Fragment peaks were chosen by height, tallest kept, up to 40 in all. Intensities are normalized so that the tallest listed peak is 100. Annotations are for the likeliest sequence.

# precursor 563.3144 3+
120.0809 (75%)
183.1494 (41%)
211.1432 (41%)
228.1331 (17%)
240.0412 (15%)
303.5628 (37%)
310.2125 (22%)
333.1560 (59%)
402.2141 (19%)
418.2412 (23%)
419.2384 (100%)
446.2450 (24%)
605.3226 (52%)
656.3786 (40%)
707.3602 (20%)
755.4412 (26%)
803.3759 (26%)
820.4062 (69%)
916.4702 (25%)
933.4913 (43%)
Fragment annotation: 120.0809 Imm-F; 183.1494 internal LP-28; 211.1432 internal LP; 228.1331 internal LN; 310.2125 internal PLV; 333.1560 b3; 402.2141 y3-17; 418.2412 a4; 419.2384 y3; 446.2450 b4; 605.3226 y4; 656.3786 b6; 755.4412 b7; 803.3759 y6-17; 820.4062 y6; 916.4702 y7-17; 933.4913 y7
Proposed peptides: {"FGQLPLVLNTWPFR": "99%"}
Bond coverage: 7 of 13
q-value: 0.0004
From protein: N(4)-(Beta-N-acetylglucosaminyl)-L-asparaginase (AGA, F1MGY9)
Taxon: Bos taurus
Specificity: one end was not made by the enzyme
Order taken from the database: F1-Q3, P5-L6, N9-T10, P12-R14

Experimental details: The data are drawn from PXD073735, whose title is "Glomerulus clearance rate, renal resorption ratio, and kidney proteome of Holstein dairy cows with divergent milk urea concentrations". Biological source: Bos taurus. Proteins were digested with trypsin. The mass spectrometer was Q Exactive HF.